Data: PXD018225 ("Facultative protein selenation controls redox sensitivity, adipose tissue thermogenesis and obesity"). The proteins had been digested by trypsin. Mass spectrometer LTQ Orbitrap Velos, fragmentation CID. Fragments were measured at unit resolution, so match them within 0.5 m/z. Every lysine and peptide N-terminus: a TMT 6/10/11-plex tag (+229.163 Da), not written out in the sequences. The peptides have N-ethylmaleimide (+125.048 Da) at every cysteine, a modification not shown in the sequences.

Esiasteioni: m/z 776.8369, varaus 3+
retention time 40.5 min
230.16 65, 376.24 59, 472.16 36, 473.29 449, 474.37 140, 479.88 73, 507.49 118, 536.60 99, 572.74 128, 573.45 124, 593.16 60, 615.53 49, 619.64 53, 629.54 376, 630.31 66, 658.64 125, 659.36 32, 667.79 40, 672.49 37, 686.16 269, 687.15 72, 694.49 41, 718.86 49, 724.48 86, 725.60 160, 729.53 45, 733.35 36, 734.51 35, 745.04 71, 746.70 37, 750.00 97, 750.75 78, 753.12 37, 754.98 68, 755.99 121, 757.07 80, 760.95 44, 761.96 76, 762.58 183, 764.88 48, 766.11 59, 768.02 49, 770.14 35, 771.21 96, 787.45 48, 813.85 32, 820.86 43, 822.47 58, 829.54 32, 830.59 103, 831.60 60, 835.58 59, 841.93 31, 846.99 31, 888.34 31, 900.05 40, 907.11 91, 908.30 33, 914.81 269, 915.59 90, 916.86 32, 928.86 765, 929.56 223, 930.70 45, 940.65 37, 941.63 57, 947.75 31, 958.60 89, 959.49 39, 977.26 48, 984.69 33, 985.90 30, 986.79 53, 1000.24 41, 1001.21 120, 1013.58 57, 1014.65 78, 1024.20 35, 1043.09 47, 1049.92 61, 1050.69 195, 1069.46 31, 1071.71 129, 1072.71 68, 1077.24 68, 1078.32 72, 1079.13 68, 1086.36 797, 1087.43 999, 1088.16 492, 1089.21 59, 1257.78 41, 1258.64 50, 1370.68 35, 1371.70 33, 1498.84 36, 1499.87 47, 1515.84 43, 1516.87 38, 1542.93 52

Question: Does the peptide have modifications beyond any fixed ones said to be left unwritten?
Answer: No.

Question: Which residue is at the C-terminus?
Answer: Lysine, written K.

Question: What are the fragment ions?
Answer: y1 +K 376.24, y2 +P 473.29, y3 +K 830.59, y4 +Q 958.60, y5 +I 1071.71, y5^2 536.60, y7^2 +MI 658.64, b3 +VKT 787.45, b5 +PE 1013.58, b5^2 507.49, b6^2 +M 572.74, b7 +I 1257.78, b7^2 629.54, b8 +I 1370.68, b8^2 686.16, b9 +Q 1498.84, b9^2 750.00, b10^2 +K 928.86, b11^2 +P 977.26, y4-H2O 940.65, y4-NH3 941.63, y9-H2O^2 762.58, y2+i 474.37, y3+i 831.60, y4+i 959.49, y5+i 1072.71, b8+i 1371.70

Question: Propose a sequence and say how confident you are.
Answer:
1) VKTPEMIIQKPK - 99%

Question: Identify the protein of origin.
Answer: AHNAK nucleoprotein (Ahnak, E9Q616), residues 494 to 505.